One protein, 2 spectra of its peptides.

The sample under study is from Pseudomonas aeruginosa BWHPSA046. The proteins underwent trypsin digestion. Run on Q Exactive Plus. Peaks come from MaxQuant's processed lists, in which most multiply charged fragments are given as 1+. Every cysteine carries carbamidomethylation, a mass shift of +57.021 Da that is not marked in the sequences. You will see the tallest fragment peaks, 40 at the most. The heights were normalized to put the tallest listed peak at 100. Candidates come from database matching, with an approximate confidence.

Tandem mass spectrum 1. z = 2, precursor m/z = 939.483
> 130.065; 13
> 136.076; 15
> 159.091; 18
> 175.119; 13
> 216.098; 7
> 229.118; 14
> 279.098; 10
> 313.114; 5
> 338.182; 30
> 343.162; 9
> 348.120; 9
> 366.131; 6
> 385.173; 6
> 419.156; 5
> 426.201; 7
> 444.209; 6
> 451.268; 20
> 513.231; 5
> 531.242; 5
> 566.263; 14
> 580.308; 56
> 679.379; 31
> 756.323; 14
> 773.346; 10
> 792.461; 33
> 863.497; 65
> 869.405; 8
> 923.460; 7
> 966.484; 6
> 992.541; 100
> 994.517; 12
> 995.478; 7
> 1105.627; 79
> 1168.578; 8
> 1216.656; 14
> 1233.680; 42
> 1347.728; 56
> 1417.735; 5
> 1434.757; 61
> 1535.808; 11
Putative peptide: IDNTSNQLEALVEIYR [99%]
Ions assigned:
> 130.065; 13 [unassigned]
> 136.076; 15 [Imm-Y]
> 159.091; 18 [unassigned]
> 175.119; 13 [y(1)]
> 216.098; 7 [internal-NT]
> 229.118; 14 [b(2)]
> 279.098; 10 [unassigned]
> 313.114; 5 [unassigned]
> 338.182; 30 [y(2)]
> 343.162; 9 [b(3)]
> 348.120; 9 [unassigned]
> 366.131; 6 [unassigned]
> 385.173; 6 [unassigned]
> 419.156; 5 [unassigned]
> 426.201; 7 [b(4)-18]
> 444.209; 6 [b(4)]
> 451.268; 20 [y(3)]
> 513.231; 5 [b(5)-18]
> 531.242; 5 [b(5)]
> 566.263; 14 [unassigned]
> 580.308; 56 [y(4)]
> 679.379; 31 [y(5)]
> 756.323; 14 [b(7)-17]
> 773.346; 10 [b(7)]
> 792.461; 33 [y(6)]
> 863.497; 65 [y(7)]
> 869.405; 8 [b(8)-17]
> 923.460; 7 [unassigned]
> 966.484; 6 [unassigned]
> 992.541; 100 [y(8)]
> 994.517; 12 [unassigned]
> 995.478; 7 [unassigned]
> 1105.627; 79 [y(9)]
> 1168.578; 8 [unassigned]
> 1216.656; 14 [y(10)-17]
> 1233.680; 42 [y(10)]
> 1347.728; 56 [y(11)]
> 1417.735; 5 [y(12)-17]
> 1434.757; 61 [y(12)]
> 1535.808; 11 [y(13)]

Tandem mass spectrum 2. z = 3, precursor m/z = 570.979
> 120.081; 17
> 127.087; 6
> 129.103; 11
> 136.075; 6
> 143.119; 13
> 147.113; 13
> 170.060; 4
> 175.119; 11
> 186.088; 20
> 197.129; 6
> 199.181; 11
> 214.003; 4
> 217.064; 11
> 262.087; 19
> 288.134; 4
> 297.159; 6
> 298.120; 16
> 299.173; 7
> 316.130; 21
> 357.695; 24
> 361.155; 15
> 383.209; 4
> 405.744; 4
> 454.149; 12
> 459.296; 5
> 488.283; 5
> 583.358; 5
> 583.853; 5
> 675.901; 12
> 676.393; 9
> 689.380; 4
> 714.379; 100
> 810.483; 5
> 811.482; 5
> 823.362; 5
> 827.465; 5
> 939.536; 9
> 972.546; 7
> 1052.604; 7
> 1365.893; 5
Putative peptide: M(+15.99)NVGQILETHLGLAAK [99%]
Ions assigned:
> 120.081; 17 [unassigned]
> 127.087; 6 [unassigned]
> 129.103; 11 [y(1)-18]
> 136.075; 6 [unassigned]
> 143.119; 13 [unassigned]
> 147.113; 13 [y(1)]
> 170.060; 4 [unassigned]
> 175.119; 11 [unassigned]
> 186.088; 20 [unassigned]
> 197.129; 6 [unassigned]
> 199.181; 11 [unassigned]
> 214.003; 4 [unassigned]
> 217.064; 11 [unassigned]
> 262.087; 19 [b(2)]
> 288.134; 4 [unassigned]
> 297.159; 6 [b(3)-64]
> 298.120; 16 [unassigned]
> 299.173; 7 [internal-GQI]
> 316.130; 21 [unassigned]
> 357.695; 24 [unassigned]
> 361.155; 15 [b(3)]
> 383.209; 4 [unassigned]
> 405.744; 4 [y(8)^2]
> 454.149; 12 [unassigned]
> 459.296; 5 [y(5)]
> 488.283; 5 [unassigned]
> 583.358; 5 [y(11)^2]
> 583.853; 5 [unassigned]
> 675.901; 12 [y(13)^2]
> 676.393; 9 [unassigned]
> 689.380; 4 [unassigned]
> 714.379; 100 [unassigned]
> 810.483; 5 [y(8)]
> 811.482; 5 [unassigned]
> 823.362; 5 [unassigned]
> 827.465; 5 [unassigned]
> 939.536; 9 [y(9)]
> 972.546; 7 [unassigned]
> 1052.604; 7 [y(10)]
> 1365.893; 5 [unassigned]

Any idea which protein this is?
DNA-directed RNA polymerase subunit beta (rpoB, Q51561).

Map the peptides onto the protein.
IDNTSNQLEALVEIYR (358-373), MNVGQILETHLGLAAK (1124-1139).

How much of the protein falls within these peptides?
Sequence coverage: 32/1357 residues, 2%.